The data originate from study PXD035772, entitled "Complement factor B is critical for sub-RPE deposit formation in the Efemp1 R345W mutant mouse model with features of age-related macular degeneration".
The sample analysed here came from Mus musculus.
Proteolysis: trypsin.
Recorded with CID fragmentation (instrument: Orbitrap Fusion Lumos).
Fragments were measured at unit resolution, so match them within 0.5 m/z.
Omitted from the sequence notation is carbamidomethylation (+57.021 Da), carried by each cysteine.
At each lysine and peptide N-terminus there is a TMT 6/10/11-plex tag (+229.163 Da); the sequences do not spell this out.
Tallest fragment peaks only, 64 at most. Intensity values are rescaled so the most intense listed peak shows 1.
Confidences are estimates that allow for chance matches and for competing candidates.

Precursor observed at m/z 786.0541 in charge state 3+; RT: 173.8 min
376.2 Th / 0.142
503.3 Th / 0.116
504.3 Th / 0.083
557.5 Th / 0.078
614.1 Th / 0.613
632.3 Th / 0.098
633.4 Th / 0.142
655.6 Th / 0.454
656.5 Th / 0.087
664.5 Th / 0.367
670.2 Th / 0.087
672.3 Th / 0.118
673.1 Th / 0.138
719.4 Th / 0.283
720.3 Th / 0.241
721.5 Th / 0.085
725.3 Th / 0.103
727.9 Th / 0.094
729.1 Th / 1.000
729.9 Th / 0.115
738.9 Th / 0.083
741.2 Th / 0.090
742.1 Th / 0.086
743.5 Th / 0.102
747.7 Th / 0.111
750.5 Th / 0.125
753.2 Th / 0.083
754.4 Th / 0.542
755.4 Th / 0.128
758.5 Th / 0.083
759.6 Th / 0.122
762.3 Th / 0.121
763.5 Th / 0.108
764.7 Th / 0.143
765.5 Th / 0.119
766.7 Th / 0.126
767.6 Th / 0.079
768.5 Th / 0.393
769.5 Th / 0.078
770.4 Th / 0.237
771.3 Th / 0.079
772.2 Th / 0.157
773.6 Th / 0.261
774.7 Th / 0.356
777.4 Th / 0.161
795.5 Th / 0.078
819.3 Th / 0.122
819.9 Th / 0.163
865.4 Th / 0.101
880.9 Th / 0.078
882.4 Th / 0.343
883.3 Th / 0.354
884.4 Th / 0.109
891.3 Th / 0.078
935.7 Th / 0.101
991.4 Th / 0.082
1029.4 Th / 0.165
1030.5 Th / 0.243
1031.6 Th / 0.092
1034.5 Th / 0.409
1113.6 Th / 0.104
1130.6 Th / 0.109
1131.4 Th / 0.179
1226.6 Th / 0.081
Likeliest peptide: LVDESPENLTFYSENVDR (0.99)
Modified residues: only the fixed ones
Monoisotopic mass: 2355.1433 Da
Error: -1.2 ppm
Cleavages seen: 9 of 17
Species: Mus musculus
Measured neutral mass: 2355.140 Da
Stretches of unproven order: L1-S5, P6-N8, N15-V16, D17-R18
Fragment ions:
376.2 Th / 0.142 "?"
503.3 Th / 0.116 "y4"
504.3 Th / 0.083 "?"
557.5 Th / 0.078 "?"
614.1 Th / 0.613 "b9++"
632.3 Th / 0.098 "y5"
633.4 Th / 0.142 "?"
655.6 Th / 0.454 "b10-H2O++"
656.5 Th / 0.087 "?"
664.5 Th / 0.367 "b10++"
670.2 Th / 0.087 "?"
672.3 Th / 0.118 "?"
673.1 Th / 0.138 "?"
719.4 Th / 0.283 "y6"
720.3 Th / 0.241 "?"
721.5 Th / 0.085 "?"
725.3 Th / 0.103 "?"
727.9 Th / 0.094 "?"
729.1 Th / 1.000 "b11-H2O++"
729.9 Th / 0.115 "?"
738.9 Th / 0.083 "?"
741.2 Th / 0.090 "?"
742.1 Th / 0.086 "?"
743.5 Th / 0.102 "?"
747.7 Th / 0.111 "?"
750.5 Th / 0.125 "?"
753.2 Th / 0.083 "?"
754.4 Th / 0.542 "?"
755.4 Th / 0.128 "?"
758.5 Th / 0.083 "?"
759.6 Th / 0.122 "?"
762.3 Th / 0.121 "?"
763.5 Th / 0.108 "?"
764.7 Th / 0.143 "?"
765.5 Th / 0.119 "?"
766.7 Th / 0.126 "?"
767.6 Th / 0.079 "?"
768.5 Th / 0.393 "?"
769.5 Th / 0.078 "?"
770.4 Th / 0.237 "?"
771.3 Th / 0.079 "?"
772.2 Th / 0.157 "?"
773.6 Th / 0.261 "b5"
774.7 Th / 0.356 "?"
777.4 Th / 0.161 "?"
795.5 Th / 0.078 "?"
819.3 Th / 0.122 "?"
819.9 Th / 0.163 "?"
865.4 Th / 0.101 "y7-NH3"
880.9 Th / 0.078 "?"
882.4 Th / 0.343 "y7"
883.3 Th / 0.354 "?"
884.4 Th / 0.109 "?"
891.3 Th / 0.078 "y15-H2O++"
935.7 Th / 0.101 "?"
991.4 Th / 0.082 "?"
1029.4 Th / 0.165 "y8"
1030.5 Th / 0.243 "?"
1031.6 Th / 0.092 "?"
1034.5 Th / 0.409 "b16++"
1113.6 Th / 0.104 "b8"
1130.6 Th / 0.109 "y9"
1131.4 Th / 0.179 "?"
1226.6 Th / 0.081 "b9"